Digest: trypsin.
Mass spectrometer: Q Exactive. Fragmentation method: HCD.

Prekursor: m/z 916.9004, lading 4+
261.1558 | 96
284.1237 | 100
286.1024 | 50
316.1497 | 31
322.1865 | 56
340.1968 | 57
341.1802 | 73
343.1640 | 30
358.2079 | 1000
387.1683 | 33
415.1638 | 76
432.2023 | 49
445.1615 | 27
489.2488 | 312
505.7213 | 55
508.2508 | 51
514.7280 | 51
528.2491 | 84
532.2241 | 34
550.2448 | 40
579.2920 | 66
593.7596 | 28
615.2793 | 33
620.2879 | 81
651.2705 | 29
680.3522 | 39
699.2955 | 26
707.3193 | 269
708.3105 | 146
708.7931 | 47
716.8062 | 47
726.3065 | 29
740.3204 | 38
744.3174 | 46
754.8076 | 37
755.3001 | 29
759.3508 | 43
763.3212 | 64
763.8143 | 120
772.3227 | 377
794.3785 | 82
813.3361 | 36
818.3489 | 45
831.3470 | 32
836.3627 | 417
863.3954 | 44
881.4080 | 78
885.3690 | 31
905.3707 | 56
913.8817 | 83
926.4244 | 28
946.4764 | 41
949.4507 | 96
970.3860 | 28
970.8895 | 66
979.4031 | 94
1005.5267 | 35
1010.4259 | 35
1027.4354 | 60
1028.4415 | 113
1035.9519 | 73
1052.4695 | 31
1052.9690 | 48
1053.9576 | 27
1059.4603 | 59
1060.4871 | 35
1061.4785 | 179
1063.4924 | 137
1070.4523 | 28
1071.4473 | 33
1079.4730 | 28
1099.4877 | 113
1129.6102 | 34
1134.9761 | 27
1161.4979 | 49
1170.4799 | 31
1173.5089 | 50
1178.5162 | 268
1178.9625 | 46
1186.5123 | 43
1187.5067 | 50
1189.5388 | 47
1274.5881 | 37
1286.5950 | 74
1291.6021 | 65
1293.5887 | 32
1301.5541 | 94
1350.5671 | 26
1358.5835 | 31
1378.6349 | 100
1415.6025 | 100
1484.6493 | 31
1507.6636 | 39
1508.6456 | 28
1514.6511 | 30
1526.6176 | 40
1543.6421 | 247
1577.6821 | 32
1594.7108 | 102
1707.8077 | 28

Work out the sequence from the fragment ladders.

Neutral mass 3663.572 Da (precursor m/z 916.9004, 4+).

y ladder (C-terminus first), start = water + proton (19.018):
y2 261.1558: +242.1380 = perhaps E + L/I, or K + N (order unknown)
y3 358.2079: +97.0521 = P
y4 489.2488: +131.0409 = M
y5 620.2879: +131.0391 = M
y6 707.3193: +87.0314 = S
y7 836.3627: +129.0434 = E
y8 949.4507: +113.0880 = L/I
y9 1063.4924: +114.0417 = N
y10 1178.5162: +115.0238 = D
y11 1291.6021: +113.0859 = L/I
y12 1378.6349: +87.0328 = S
y13 1507.6636: +129.0287 = E
y14 1594.7108: +87.0472 = S
y15 1707.8077: +113.0969 = L/I
What is left from the last y ion to MH+: 1956.77 = a stretch that the mass alone does not identify

b series, reading in from the N-terminus, initial value a proton (1.007):
b? 322.1865: +321.1792 = a stretch that the mass alone does not identify
b? 508.2508: +186.0643 = perhaps W, or A + D, or E + G (order unknown)
b? 579.2920: +71.0412 = A
b? 794.3785: +215.0865 = perhaps N + T, or Q + S (order unknown)
b? 881.4080: +87.0295 = S
b? 1028.4415: +147.0335 = M(+15.99)
b? 1099.4877: +71.0462 = A
b? 1186.5123: +87.0246 = S
b? 1301.5541: +115.0418 = D
b? 1415.6025: +114.0484 = N
b? 1543.6421: +128.0396 = Q

Between the cleavages of b 1543.6421 and y 1707.8077, by the precursor mass: 414.14 = a stretch that the mass alone does not identify

These steps get as far as [321.1792][186.0643]A[215.0865]SM[Oxidation]ASDNQ[414.14]LSESLDNLESMMP[242.1380], leaving the gaps open. Any L could be I.

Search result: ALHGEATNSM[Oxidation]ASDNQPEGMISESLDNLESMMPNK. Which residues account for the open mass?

The gap of 321.1792 is ALH, calculated 321.180.
The gap of 186.0643 is GE, calculated 186.064.
The gap of 215.0865 is TN, calculated 215.091.
The gap of 414.14 is PEGM, calculated 414.157.
The gap of 242.1380 is NK, calculated 242.138.
Its calculated mass is 3663.580 Da, and the precursor gives 3663.572.

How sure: secure, 99%
Assignments: y3 at 358.2079; y7 at 836.3627; b15^2 at 772.3227; y4 at 489.2488; y6 at 707.3193; y10 at 1178.5162; b15 at 1543.6421; y19^2 at 1061.4785; y9 at 1063.4924; b15-17^2 at 763.8143; b10 at 1028.4415; b11 at 1099.4877; y14 at 1594.7108; y12 at 1378.6349; int(PEG) at 284.1237; b14 at 1415.6025; y2 at 261.1558; y8 at 949.4507; b19^2 at 979.4031; b13 at 1301.5541; int(PEGMI) at 528.2491; b18^2 at 913.8817; b8 at 794.3785; y5 at 620.2879; b9 at 881.4080; int(PEGM) at 415.1638; y3-17 at 341.1802; b20^2 at 1035.9519; b6 at 579.2920; b19-17^2 at 970.8895; y11 at 1291.6021; b15-18^2 at 763.3212; b20-17^2 at 1027.4354; y3-18 at 340.1968; b3 at 322.1865; b18-17^2 at 905.3707; b10-18^2 at 505.7213; b5 at 508.2508; b10^2 at 514.7280; b23^2 at 1187.5067; y21-18^2 at 1173.5089; y10-17 at 1161.4979; b9-18^2 at 432.2023; y19-17^2 at 1052.9690; y7-18 at 818.3489; b9-18 at 863.3954; b12 at 1186.5123; b11^2 at 550.2448; b15-17 at 1526.6176; y13 at 1507.6636; y11-17 at 1274.5881; b10-18 at 1010.4259; int(PEGMIS) at 615.2793; y14-17 at 1577.6821; y19-18^2 at 1052.4695; int(SLD) at 316.1497; b26^2 at 1358.5835; b17^2 at 885.3690; b29-17^2 at 1514.6511; b13^2 at 651.2705; b21-18^2 at 1070.4523; b12^2 at 593.7596; y15 at 1707.8077; b19-18^2 at 970.3860; b21^2 at 1079.4730; b22-18^2 at 1134.9761; b14-18^2 at 699.2955